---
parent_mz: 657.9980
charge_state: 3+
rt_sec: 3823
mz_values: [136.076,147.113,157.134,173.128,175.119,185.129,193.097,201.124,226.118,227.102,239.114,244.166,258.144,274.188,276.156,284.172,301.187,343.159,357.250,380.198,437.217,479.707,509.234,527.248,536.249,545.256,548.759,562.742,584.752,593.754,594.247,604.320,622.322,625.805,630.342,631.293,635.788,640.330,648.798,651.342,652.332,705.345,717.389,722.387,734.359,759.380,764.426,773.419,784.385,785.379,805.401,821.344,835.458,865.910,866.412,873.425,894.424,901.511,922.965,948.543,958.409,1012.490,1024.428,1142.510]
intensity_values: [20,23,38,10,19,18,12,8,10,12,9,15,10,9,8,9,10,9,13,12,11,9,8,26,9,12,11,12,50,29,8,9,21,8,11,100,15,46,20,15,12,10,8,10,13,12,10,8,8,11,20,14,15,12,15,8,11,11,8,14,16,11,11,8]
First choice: ALTVAHELLC[Trioxidation]NKPEEEK
Confidence: 0.90
Also possible: nothing close
Theoretical neutral mass: 1970.9619 Da; Precursor error: +5.2 ppm; Share of listed intensity explained: 35%; Backbone bonds with an ion: 10 of 16; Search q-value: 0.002; From protein: CCAAT/enhancer-binding protein zeta (CEBPZ, Q03701); Precursor neutral mass: 1970.972 Da; Order not shown by the fragments: A1-L2, T3-E7, P13-E14
Fragment annotation:
ion	m/z
y1	147.11
a2	157.13
b2	185.13
y2-18	258.14
y2	276.16
y6(2+)	380.20
y7(2+)	437.22
y10(2+)	625.81
y5	631.29
precursor-17(3+)	652.33
b7	722.39
y6	759.38
b14(2+)	784.39
y13-18(2+)	785.38
b8	835.46
y7	873.43
y15(2+)	894.42
b9	948.54
y8	1024.43

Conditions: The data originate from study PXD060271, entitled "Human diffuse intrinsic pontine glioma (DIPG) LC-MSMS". Sample origin: Homo sapiens. Digestion protease: trypsin. Instrument: Q Exactive HF, HCD.